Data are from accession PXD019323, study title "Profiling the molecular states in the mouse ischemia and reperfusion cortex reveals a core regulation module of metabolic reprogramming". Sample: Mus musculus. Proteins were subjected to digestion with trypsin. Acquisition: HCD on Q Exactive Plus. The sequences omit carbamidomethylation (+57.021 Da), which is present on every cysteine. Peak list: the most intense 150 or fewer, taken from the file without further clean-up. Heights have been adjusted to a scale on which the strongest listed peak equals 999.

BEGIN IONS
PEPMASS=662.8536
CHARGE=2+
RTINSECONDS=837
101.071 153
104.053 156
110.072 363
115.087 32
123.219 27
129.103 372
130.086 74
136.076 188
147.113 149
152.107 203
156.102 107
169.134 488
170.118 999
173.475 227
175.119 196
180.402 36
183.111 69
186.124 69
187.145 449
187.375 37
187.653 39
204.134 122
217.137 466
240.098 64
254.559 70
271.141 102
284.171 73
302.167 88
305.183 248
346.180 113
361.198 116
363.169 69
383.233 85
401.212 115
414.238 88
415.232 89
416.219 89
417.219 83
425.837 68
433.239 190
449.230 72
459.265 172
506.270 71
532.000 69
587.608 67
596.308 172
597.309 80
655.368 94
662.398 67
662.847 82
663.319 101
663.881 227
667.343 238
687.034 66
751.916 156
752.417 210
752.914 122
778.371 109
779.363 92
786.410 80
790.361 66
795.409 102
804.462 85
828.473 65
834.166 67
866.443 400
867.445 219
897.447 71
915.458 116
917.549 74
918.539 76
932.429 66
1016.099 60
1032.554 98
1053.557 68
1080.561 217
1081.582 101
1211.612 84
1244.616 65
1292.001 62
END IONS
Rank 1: IMK[hydroxyisobutyryl]AQAYQTGK (fairly high)
Precursor error: +5.3 ppm
Intensity explained: 41%
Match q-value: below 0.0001
Neutral mass: 1323.693 Da
Fragment ions: 101.07 (immonium Q), 104.05 (immonium M), 129.10 (y1-H2O), 130.09 (y1-NH3), 136.08 (immonium Y), 147.11 (y1), 186.12 (y2-H2O), 204.13 (y2), 217.14 (a2), 271.14 (AQA internal), 305.18 (y3), 363.17 (QAY internal), 414.24 (K[hydroxyisobutyryl]AQ internal), 415.23 (y4-H2O), 416.22 (y4-NH3), 417.22 (MK[hydroxyisobutyryl]A internal), 433.24 (y4), 459.27 (b3), 596.31 (y5), 597.31 (y5 isotope), 662.85 (p^2+), 667.34 (y6), 778.37 (y7-NH3), 795.41 (y7), 866.44 (y8), 867.45 (y8 isotope), 1080.56 (y9), 1211.61 (y10)